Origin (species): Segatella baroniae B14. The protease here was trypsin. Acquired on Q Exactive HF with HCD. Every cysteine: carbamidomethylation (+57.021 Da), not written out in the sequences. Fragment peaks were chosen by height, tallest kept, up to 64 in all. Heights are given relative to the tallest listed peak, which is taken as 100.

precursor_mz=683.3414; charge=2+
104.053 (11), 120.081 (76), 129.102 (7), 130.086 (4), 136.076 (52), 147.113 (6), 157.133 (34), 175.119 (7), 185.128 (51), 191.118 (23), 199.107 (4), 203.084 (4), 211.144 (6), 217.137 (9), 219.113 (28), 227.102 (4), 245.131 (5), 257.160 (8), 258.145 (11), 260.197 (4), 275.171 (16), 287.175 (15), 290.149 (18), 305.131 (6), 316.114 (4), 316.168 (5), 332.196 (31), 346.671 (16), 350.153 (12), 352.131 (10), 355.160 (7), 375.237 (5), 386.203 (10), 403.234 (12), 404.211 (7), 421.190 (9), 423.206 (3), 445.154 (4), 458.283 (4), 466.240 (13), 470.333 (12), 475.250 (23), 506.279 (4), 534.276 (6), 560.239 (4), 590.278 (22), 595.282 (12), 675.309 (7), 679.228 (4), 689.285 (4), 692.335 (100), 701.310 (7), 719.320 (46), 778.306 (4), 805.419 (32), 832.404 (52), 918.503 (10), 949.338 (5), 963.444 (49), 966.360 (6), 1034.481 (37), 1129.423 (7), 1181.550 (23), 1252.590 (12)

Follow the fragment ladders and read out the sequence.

Precursor at m/z 683.3414 and 2+, hence neutral mass 1364.668 Da.

y ladder (C-terminus first), start = water + proton (19.018):
y1 147.113: +128.095 = K
y2 275.171: +128.058 = Q
y3 404.211: +129.040 = E
y4 475.250: +71.039 = A
y5 590.278: +115.028 = D
y6 719.320: +129.042 = E
y7 832.404: +113.084 = L/I
y8 963.444: +131.040 = M
y9 1034.481: +71.037 = A
y10 1181.550: +147.069 = F
y11 1252.590: +71.040 = A
Step from the last y ion to MH+: 113.09 = L/I

b series, N-terminal end first, starting from the mass of a proton (1.007):
b2 185.128: +184.121 = possibly A + L/I (order not shown)
b3 332.196: +147.068 = F
b4 403.234: +71.038 = A
b5 534.276: +131.042 = M

For the matched peptide, IAFAMIEDAEQK, the calculated mass is 1364.665 Da. The ladders do not distinguish L from I.

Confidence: almost certain
Annotation: {"147.11": "y1", "275.17": "y2", "404.21": "y3", "475.25": "y4", "590.28": "y5", "719.32": "y6", "832.40": "y7", "963.44": "y8", "1034.48": "y9", "1181.55": "y10", "1252.59": "y11", "185.13": "b2", "332.20": "b3", "403.23": "b4", "534.28": "b5", "129.10": "y1-H2O", "130.09": "y1-NH3", "257.16": "y2-H2O", "258.15": "y2-NH3", "386.20": "y3-H2O", "701.31": "y6-H2O", "157.13": "a2", "375.24": "a4", "506.28": "a5", "191.12": "internal AF-CO", "203.08": "internal AM", "217.14": "internal MI-CO", "219.11": "internal AF", "245.13": "internal MI", "290.15": "internal AFA", "316.11": "internal EDA", "316.17": "internal AMI", "350.15": "internal FAM", "421.19": "internal AFAM", "445.15": "internal EDAE", "104.05": "M immonium", "120.08": "F immonium"}
Apparently also in the isolation window: MGYVDNDGNYIIPEQYR/3 at m/z 682.98, with y1 175.12, b3 352.13, y3 466.24, y4 595.28, y5 692.34, y6 805.42, y7 918.50, b9 966.36, b10 1129.42